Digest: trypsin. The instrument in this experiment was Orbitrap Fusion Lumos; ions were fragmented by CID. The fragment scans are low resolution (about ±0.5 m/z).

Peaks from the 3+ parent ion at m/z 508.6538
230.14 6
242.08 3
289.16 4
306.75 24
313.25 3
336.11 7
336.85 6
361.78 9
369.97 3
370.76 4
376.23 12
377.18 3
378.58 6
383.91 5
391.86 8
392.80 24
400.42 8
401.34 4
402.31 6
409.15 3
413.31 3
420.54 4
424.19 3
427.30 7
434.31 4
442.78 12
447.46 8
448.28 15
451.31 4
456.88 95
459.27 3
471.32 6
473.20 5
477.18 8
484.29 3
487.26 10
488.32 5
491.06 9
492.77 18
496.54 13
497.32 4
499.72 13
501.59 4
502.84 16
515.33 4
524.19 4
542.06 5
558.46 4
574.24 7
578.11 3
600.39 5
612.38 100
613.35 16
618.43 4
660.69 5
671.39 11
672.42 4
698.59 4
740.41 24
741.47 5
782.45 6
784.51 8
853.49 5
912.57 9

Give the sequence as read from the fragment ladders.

The 3+ precursor ion, m/z 508.6538, has neutral mass 1522.940 Da.

Here is the y series, read from the C-terminus and starting from water plus a proton (19.018):
y2 289.16: +270.14 = a gap that may be N + R (this step gives no order)
y3 402.31: +113.15 = L/I
y4 515.33: +113.02 = L/I
y5 612.38: +97.05 = P
y6 740.41: +128.03 = Q
y7 853.49: +113.08 = L/I
Final y -> MH+: 670.46 = an open gap

With a proton (1.007) as the starting point, the b ladder from the N-terminus reads:
b2 471.32: +470.31 = a gap that may be K(+229.16) + L/I (this step gives no order)
b3 600.39: +129.07 = E
b4 671.39: +71.00 = A
b5 784.51: +113.12 = L/I
b6 912.57: +128.06 = Q

Reading, N- to C-terminus: [470.31]EALQPLL[270.14] (unresolved stretches are given as masses). Any L could be I.

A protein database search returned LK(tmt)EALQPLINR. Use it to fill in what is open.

- LK(tmt): calculated 470.342, observed 470.31
- NR: calculated 270.144, observed 270.14
Total: 1522.940 Da calculated, 1522.940 Da from the precursor.

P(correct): 99%
Peak assignments:
| m/z | ion |
|---|---|
| 289.16 | y2 |
| 306.75 | y5++ |
| 370.76 | y6++ |
| 392.80 | b5++ |
| 402.31 | y3 |
| 427.30 | y7++ |
| 448.28 | b6-NH3++ or b6-H2O++ |
| 456.88 | b6++ |
| 471.32 | b2 |
| 496.54 | b7-H2O++ |
| 502.84 | p-H2O+++ |
| 515.33 | y4 |
| 600.39 | b3 |
| 612.38 | y5 |
| 613.35 | y5 isotope |
| 618.43 | b9++ |
| 671.39 | b4 |
| 672.42 | b4 isotope |
| 740.41 | y6 |
| 741.47 | y6 isotope |
| 784.51 | b5 |
| 853.49 | y7 |
| 912.57 | b6 |